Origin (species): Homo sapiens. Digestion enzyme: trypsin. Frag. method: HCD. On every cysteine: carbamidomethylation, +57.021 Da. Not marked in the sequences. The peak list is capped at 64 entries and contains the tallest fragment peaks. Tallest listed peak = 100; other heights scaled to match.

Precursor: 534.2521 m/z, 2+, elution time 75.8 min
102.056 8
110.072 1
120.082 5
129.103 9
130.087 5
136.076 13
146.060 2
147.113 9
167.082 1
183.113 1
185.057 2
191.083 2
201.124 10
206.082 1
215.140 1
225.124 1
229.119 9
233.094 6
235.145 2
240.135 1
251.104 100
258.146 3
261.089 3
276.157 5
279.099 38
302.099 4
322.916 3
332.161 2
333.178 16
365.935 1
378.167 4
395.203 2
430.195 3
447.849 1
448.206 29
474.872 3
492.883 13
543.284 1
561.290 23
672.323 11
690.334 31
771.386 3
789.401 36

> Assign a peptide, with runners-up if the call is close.
DYVEIN[+0.9840]GEK 0.99

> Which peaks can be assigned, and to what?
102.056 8 immonium E
110.072 1 ?
120.082 5 ?
129.103 9 y1-H2O
130.087 5 y1-NH3
136.076 13 immonium Y
146.060 2 ?
147.113 9 y1
167.082 1 ?
183.113 1 ?
185.057 2 ?
191.083 2 ?
201.124 10 int(VE-CO)
206.082 1 ?
215.140 1 ?
225.124 1 ?
229.119 9 int(VE)
233.094 6 ?
235.145 2 ?
240.135 1 ?
251.104 100 a2
258.146 3 y2-H2O
261.089 3 b2-H2O
276.157 5 y2
279.099 38 b2
302.099 4 int(N[+0.9840]GE)
322.916 3 ?
332.161 2 ?
333.178 16 y3
365.935 1 ?
378.167 4 b3
395.203 2 y7^2+
430.195 3 y4-H2O
447.849 1 ?
448.206 29 y4
474.872 3 ?
492.883 13 ?
543.284 1 y5-H2O
561.290 23 y5
672.323 11 y6-H2O
690.334 31 y6
771.386 3 y7-H2O
789.401 36 y7